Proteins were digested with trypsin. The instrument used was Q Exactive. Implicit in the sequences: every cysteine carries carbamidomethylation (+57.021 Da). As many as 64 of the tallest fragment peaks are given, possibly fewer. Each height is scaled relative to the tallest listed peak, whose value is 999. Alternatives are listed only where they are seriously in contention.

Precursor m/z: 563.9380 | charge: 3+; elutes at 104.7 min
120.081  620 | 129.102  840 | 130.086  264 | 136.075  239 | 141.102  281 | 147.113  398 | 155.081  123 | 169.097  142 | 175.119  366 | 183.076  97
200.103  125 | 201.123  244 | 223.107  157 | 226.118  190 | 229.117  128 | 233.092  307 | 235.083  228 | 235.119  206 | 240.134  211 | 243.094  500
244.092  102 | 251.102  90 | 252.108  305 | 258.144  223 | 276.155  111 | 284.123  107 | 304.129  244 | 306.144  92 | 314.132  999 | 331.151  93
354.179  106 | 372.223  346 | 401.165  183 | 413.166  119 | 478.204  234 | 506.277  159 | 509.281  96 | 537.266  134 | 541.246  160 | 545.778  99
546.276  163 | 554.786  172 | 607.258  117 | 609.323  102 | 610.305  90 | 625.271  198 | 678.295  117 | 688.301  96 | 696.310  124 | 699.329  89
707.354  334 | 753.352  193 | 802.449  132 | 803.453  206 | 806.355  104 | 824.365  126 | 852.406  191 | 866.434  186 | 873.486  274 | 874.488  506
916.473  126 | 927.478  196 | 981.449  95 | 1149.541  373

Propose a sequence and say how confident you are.
HPNEFAQLEDHPQK (high)

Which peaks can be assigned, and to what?
y1-H2O (129.102), immonium F (120.081), y1 (147.113), y3 (372.223), y1-NH3 (130.086), b4 (478.204), y2-NH3 (258.144), b2 (235.119), b5 (625.271), y6 (753.352), y7 (866.434), b7 (824.365), b6 (696.310), b6-H2O (678.295), b5-H2O (607.258), b7-H2O (806.355), y4 (509.281), b3-H2O (331.151)